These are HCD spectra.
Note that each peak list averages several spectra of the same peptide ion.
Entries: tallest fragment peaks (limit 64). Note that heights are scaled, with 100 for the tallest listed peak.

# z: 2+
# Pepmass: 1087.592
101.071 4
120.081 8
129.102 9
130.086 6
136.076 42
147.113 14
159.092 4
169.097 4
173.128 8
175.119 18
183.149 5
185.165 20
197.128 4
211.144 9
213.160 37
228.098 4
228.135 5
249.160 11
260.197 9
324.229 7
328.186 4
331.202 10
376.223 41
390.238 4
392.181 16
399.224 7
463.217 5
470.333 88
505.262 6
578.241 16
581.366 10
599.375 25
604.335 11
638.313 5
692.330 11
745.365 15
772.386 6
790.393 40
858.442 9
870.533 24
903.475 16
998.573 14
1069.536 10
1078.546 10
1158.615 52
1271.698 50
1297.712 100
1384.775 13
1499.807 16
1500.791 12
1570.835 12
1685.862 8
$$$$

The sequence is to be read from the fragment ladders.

Precursor: m/z 1087.592; charge: 2+; neutral mass: 2173.169 Da.

y-ion series, C-terminus onward, starting at 19.018 (water plus a proton):
y1 147.113: +128.095 = K
y2 260.197: +113.084 = L/I
y4 470.333: +210.136 = a gap, perhaps L/I + P
y5 599.375: +129.042 = E
y? 870.533: +271.158 = a stretch of undetermined residues
y? 998.573: +128.040 = Q
y? 1158.615: +160.042 = a gap, perhaps C + G
y? 1271.698: +113.083 = L/I
y? 1384.775: +113.077 = L/I
y? 1499.807: +115.032 = D
y? 1570.835: +71.028 = A
y? 1685.862: +115.027 = D
Difference between MH+ and the last y ion: 488.31 = a stretch of undetermined residues

For the b series, read from the N-terminus and start from a proton (1.007):
b2 213.160: +212.153 = a gap, perhaps L/I + V
b3 376.223: +163.063 = Y
b5 604.335: +228.112 = a gap, perhaps D + L/I, or E + V, or M + P
b7 790.393: +186.058 = a gap, perhaps A + D, or E + G
b8 903.475: +113.082 = L/I

Given the precursor mass, the b ion at 376.223 and the y ion at 1685.862 break bonds that are 113.10 apart: L/I

What the steps support is [212.153]YLDADLL[160.042]Q[271.158]E[210.136]LK; they leave the rest open. Leu and Ile weigh the same, so both are written L.

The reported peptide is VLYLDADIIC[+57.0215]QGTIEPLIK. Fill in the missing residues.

212.153 Da is VL, whose residues add up to 212.152.
160.042 Da is C[+57.0215], whose residues add up to 160.031.
271.158 Da is GTI, whose residues add up to 271.153.
210.136 Da is PL, whose residues add up to 210.137.
Calculated mass 2173.170 Da; observed 2173.169 Da.

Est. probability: 0.99
Ions assigned: [(470.333, "y4"), (1158.615, "y10"), (1271.698, "y11"), (136.076, "imm. Y"), (376.223, "b3"), (790.393, "b7"), (213.160, "b2"), (599.375, "y5"), (870.533, "y8"), (185.165, "a2"), (1499.807, "y13"), (903.475, "b8"), (392.181, "int. YLD"), (147.113, "y1"), (998.573, "y9"), (1384.775, "y12"), (1500.791, "y13 iso1"), (1570.835, "y14"), (604.335, "b5"), (581.366, "y5-H2O"), (260.197, "y2"), (211.144, "int. PL"), (129.102, "y1-H2O"), (1685.862, "y15"), (324.229, "int. PLI"), (772.386, "b7-H2O"), (130.086, "y1-NH3"), (505.262, "int. LYLD"), (463.217, "int. YLDA"), (183.149, "int. PL-CO"), (101.071, "imm. Q"), (390.238, "int. LYL")]